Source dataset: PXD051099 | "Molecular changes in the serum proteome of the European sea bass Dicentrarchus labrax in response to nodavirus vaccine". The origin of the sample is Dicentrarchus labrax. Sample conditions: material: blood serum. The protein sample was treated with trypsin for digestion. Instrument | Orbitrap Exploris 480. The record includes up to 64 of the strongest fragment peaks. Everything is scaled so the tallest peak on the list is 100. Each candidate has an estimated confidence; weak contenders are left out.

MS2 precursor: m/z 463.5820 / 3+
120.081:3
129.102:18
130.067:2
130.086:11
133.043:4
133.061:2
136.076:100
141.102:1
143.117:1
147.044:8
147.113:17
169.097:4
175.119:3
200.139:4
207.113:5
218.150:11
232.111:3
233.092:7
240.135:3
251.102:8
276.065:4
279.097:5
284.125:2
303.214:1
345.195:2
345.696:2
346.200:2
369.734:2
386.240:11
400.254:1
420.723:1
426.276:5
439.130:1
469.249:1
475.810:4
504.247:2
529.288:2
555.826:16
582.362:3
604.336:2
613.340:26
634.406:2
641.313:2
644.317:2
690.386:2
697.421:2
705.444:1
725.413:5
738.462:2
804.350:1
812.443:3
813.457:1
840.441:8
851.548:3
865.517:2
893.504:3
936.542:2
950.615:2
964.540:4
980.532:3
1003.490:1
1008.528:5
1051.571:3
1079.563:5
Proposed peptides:
  YN(deam)C(cam)VIRPVPAAK [0.99]
Calculated mass: 1387.7282 Da
Precursor mass error: -2.9 ppm
Matched intensity: 71%
Backbone bonds with an ion: 9 of 11
Source protein: Cystatin fetuin-B-type domain-containing protein (A0A8P4G3X5)
Species: Dicentrarchus labrax
Precursor neutral mass: 1387.724 Da
Fragment matches:
- y1, 147.113
- y2, 218.150
- y4, 386.240
- y6, 582.362
- y7, 738.462
- y7²⁺, 369.734
- y8, 851.548
- y8²⁺, 426.276
- y9, 950.615
- y9²⁺, 475.810
- y10²⁺, 555.826
- y11²⁺, 613.340
- b2, 279.097
- b3, 439.130
- y1-H2O, 129.102
- y1-NH3, 130.086
- y2-H2O, 200.139
- a2, 251.102
- int PA-CO, 141.102
- int PA, 169.097
- int PAA, 240.135
- int N(deam)C(cam), 276.065
- int C(cam)VIR, 529.288
- imm(C(cam)), 133.043
- imm(Y), 136.076